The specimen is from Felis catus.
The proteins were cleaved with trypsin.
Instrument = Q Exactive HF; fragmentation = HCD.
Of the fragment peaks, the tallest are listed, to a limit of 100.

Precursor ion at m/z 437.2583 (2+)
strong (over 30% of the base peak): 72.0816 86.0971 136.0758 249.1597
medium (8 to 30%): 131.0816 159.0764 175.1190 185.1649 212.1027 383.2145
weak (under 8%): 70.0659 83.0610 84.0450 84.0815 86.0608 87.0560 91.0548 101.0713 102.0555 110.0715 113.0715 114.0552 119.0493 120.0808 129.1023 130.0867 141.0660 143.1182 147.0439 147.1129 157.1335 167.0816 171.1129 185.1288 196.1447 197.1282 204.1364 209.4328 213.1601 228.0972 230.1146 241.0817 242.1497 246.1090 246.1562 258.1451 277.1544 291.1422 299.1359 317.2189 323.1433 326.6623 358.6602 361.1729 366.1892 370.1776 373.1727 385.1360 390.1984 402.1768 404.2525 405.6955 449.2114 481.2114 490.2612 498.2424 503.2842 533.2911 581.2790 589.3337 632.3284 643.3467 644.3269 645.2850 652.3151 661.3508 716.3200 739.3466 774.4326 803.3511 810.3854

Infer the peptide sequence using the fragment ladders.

In neutral form, the 2+ precursor at m/z 437.2583 has a mass of 872.502 Da.

y series | from C-terminus | start H2O + H+ (19.018):
y1 147.1129: +128.0951 = K
y3 317.2189: +170.1060 = a gap (could be A + V, or G + L/I, in either order)
y4 404.2525: +87.0336 = S
y5 533.2911: +129.0386 = E
y6 661.3508: +128.0597 = Q
y7 774.4326: +113.0818 = L/I
The last y ion falls 99.08 short of MH+, which corresponds to V

Combined: VLQES<gap 170.1060>K. These steps give only the mass of each gap. L stands for leucine or isoleucine, which have the same mass.

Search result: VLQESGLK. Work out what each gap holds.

The gap of 170.1060 is GL, calculated 170.106.
Whole peptide: calculated 872.497 Da, measured 872.502.

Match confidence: confident, 99%
Peak annotations: 72.08 imm. V | 84.05 imm. E-H2O | 84.08 imm. K-NH3 | 86.10 imm. L/I | 101.07 imm. Q | 102.06 imm. E | 129.10 y1-H2O | 130.09 y1-NH3 | 147.11 y1 | 185.16 a2 | 213.16 b2 | 258.15 y5-H2O++ | 317.22 y3 | 404.25 y4 | 533.29 y5 | 643.35 y6-H2O | 644.33 y6-NH3 | 661.35 y6 | 774.43 y7
Further peaks fit a co-eluting peptide: YLASASAM(ox)DHAR [z=3] - 175.12 y1 | 246.16 y2 | 277.15 b2 | 383.21 y3 | 498.24 y4 | 716.32 y6 | 803.35 y7